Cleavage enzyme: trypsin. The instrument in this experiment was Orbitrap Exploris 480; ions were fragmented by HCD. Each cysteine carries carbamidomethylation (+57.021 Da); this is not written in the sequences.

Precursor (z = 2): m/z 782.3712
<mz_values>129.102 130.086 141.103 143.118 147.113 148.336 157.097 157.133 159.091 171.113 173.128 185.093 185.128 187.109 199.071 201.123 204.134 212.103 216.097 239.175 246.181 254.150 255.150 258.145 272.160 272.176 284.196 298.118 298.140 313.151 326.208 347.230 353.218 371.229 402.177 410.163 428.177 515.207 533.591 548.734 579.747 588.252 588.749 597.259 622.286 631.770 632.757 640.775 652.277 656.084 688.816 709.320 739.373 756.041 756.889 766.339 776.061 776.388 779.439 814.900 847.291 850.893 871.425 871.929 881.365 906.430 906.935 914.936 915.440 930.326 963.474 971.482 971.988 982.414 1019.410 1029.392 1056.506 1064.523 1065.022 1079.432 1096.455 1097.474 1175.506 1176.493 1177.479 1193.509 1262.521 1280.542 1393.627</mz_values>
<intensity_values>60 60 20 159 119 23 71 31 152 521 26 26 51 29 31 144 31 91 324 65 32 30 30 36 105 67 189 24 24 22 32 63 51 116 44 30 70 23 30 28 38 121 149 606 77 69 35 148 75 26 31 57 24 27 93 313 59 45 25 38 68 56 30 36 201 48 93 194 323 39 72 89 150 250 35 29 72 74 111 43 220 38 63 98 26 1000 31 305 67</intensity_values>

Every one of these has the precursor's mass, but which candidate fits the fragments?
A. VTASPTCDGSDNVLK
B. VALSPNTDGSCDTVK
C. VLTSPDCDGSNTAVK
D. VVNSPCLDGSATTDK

B: VALSPNTDGSCDTVK. Series b and y, matched ions: 3 for A, 18 for B, 2 for C and 1 for D.

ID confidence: confident, 99%
Ions assigned: 147.113 y1; 246.181 y2; 347.230 y3; 622.286 y5; 709.320 y6; 766.339 y7; 881.365 y8; 982.414 y9; 1096.455 y10; 548.734 y10++; 1193.509 y11; 597.259 y11++; 1280.542 y12; 640.775 y12++; 1393.627 y13; 171.113 b2; 284.196 b3; 371.229 b4; 129.102 y1-H2O; 130.086 y1-NH3; 1079.432 y10-NH3; 1175.506 y11-H2O; 1176.493 y11-NH3; 588.252 y11-H2O++; 588.749 y11-NH3++; 1262.521 y12-H2O; 631.770 y12-H2O++; 353.218 b4-H2O; 143.118 a2; 157.097 int(SP-CO); 157.133 int(AL-CO); 173.128 int(LS-CO); 185.093 int(SP); 185.128 int(AL); 201.123 int(LS); 212.103 int(PN); 216.097 int(NT); 254.150 int(ALS-H2O); 272.160 int(ALS); 313.151 int(PNT); 428.177 int(PNTD)